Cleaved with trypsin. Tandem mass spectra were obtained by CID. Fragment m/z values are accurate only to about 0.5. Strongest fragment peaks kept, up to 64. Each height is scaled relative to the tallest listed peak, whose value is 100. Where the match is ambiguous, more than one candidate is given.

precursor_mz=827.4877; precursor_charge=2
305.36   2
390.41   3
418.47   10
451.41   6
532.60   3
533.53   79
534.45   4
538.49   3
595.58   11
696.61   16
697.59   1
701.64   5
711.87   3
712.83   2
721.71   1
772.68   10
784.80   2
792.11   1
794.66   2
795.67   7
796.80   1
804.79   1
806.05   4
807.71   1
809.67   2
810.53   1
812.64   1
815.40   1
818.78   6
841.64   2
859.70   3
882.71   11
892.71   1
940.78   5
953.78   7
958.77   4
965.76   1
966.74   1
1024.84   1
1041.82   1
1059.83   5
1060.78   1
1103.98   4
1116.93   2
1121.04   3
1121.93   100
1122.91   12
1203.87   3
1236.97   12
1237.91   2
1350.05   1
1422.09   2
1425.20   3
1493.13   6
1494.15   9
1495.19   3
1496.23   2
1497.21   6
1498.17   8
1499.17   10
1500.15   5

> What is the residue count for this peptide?
It has 11 residues.

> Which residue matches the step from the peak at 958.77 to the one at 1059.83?
Spacing 101.06 -> threonine (T), residue mass 101.05.

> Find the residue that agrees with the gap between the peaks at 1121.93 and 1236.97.
The gap comes to 115.04. The residue that fits is aspartate (D), residue mass 115.03.

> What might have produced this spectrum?
[TMTpro]-LDPAASVTGSK[TMTpro]
P(correct): 99%
Other possibilities: nothing close

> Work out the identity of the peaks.
390.41,a1+
418.47,b1+
451.41,y1+
533.53,b2+
534.45,b2+ 13C
538.49,y2+
595.58,y3+
696.61,y4+
697.59,y4+ 13C
701.64,b4+
772.68,b5+
795.67,y5+
796.80,y5+ 13C
818.78,p-H2O++
841.64,b6-H2O+
859.70,b6+
882.71,y6+
940.78,b7-H2O+
953.78,y7+
958.77,b7+
1041.82,b8-H2O+
1059.83,b8+
1060.78,b8+ 13C
1103.98,y9-H2O+
1121.93,y9+
1122.91,y9+ 13C
1203.87,b10+
1236.97,y10+
1237.91,y10+ 13C

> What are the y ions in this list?
y1, y2, y3, y4, y5, y6, y7, y9 and y10.

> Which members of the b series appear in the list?
b1, b2, b4, b5, b6, b7, b8 and b10.

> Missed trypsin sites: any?
The peptide contains none.